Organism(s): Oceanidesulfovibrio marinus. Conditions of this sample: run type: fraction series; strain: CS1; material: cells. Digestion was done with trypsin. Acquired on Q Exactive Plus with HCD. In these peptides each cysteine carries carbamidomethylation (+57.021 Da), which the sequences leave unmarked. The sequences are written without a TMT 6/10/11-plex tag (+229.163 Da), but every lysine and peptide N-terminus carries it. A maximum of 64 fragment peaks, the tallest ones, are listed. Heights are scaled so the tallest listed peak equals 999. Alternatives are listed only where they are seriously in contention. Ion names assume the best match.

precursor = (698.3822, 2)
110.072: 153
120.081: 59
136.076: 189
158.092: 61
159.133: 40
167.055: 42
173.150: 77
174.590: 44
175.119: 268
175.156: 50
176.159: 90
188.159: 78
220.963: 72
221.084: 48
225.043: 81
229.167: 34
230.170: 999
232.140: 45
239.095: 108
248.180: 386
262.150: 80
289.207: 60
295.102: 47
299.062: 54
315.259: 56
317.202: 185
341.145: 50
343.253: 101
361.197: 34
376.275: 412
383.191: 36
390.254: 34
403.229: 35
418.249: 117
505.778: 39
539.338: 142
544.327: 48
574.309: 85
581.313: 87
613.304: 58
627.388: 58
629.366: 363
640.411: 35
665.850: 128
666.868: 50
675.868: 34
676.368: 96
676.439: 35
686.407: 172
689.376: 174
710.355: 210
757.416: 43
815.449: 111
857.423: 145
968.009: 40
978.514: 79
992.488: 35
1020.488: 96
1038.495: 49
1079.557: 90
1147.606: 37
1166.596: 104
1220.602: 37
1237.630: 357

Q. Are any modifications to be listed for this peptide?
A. No reportable modification.

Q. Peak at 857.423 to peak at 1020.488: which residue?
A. The two peaks differ by 163.065; this matches tyrosine (Y), residue mass 163.063.

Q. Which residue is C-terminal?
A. K, that is, lysine.

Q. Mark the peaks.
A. whole tag = 230.170, y1 = 376.275, b4 = 710.355, imm. Y = 136.076, b1 = 317.202, precursor-18^2 = 689.376, y3 = 686.407, b5 = 857.423, y2 = 539.338, b2 = 418.249, y4 = 815.449, b6 = 1020.488, y6 = 1079.557, b3 = 581.313, y5 = 978.514, a1 = 289.207, imm. F = 120.081, a6 = 992.488, a2 = 390.254

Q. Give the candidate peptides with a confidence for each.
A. STYEFYK
Estimated probability: 99%

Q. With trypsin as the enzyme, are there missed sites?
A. Missed sites: 0.

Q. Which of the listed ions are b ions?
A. b1, b2, b3, b4, b5 and b6.